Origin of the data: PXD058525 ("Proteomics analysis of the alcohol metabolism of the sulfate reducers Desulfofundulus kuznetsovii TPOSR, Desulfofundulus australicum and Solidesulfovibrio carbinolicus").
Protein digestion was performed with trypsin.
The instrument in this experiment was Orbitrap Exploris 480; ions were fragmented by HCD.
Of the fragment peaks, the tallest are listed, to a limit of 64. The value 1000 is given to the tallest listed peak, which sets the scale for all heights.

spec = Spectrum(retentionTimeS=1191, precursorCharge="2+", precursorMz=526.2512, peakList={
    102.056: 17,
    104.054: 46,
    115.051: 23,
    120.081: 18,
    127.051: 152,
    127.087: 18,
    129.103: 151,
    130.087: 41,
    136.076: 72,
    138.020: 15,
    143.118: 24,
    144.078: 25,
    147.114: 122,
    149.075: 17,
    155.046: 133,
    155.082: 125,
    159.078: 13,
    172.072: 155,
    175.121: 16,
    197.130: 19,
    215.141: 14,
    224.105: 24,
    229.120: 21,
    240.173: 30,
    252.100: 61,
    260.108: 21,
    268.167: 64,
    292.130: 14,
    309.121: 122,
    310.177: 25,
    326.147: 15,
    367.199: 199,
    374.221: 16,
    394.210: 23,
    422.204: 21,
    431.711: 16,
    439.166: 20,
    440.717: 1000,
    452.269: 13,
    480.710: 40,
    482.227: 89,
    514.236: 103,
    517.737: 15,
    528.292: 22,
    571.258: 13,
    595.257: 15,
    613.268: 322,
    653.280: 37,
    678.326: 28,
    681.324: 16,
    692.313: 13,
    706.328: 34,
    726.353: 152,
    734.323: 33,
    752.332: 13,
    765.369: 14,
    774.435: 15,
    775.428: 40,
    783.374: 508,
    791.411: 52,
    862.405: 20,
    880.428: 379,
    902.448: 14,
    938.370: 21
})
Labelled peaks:
  147.114 y1 +K
  310.177 y2 +Y
  367.199 y3 +G
  482.227 y4 +D
  613.268 y5 +M
  726.353 y6 +I
  783.374 y7 +G
  880.428 y8 +P
  440.717 y8++
  172.072 b2 +GN
  326.147 b4 +PG
  129.103 y1-H2O
  130.087 y1-NH3
  595.257 y5-H2O
  765.369 y7-H2O
  431.711 y8-H2O++
  155.046 b2-NH3
  252.100 b3-NH3
  309.121 b4-NH3
  422.204 b5-NH3
  144.078 a2
  517.737 p-NH3++
  127.087 PG-CO internal
  155.082 PG internal
  268.167 PGI internal
  514.236 PGIMD internal
  571.258 PGIMDG internal
  104.054 Imm-M
  136.076 Imm-Y
Best match: GNPGIMDGYK
Confidence: 0.99
PTMs: none
Calculated monoisotopic mass: 1050.4804 Da
Bond coverage: 8 of 9
Protein match: Carboxymuconolactone decarboxylase family protein (C3Y92_16975, A0A4P6HQ56)
Measured neutral mass: 1050.488 Da
Order not shown by the fragments: G1-N2